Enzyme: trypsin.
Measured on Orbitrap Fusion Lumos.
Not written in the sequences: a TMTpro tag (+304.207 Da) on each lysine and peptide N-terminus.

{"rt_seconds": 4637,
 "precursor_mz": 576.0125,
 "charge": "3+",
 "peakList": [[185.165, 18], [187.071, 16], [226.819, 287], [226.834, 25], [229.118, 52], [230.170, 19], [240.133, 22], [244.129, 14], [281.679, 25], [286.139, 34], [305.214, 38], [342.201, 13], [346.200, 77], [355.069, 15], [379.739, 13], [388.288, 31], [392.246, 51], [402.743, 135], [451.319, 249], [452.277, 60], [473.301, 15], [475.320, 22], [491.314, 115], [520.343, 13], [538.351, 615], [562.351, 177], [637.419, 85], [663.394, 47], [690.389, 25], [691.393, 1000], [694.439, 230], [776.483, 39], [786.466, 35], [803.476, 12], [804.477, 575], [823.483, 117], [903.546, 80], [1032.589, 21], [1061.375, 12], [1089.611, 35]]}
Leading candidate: SVAELVEGVSK, 99%
Modifications: only the fixed ones; Formula: C64[13C]14H134N14[15N]4O24; Mass error: -0.7 ppm; Matched intensity: 82%; Cleavages seen: 10 of 10; Measured neutral mass: 1725.016 Da
Identified fragments:
  187.07 EG internal
  229.12 VE internal
  244.13 GVS internal
  286.14 VEG internal
  305.21 intact tag
  342.20 ELV internal
  392.25 b1
  451.32 y1
  473.30 b2-H2O
  491.31 b2
  520.34 y2-H2O
  538.35 y2
  562.35 b3
  637.42 y3
  663.39 a4
  691.39 b4
  694.44 y4
  776.48 a5
  786.47 b5-H2O
  804.48 b5
  823.48 y5
  903.55 b6
  1032.59 b7
  1089.61 b8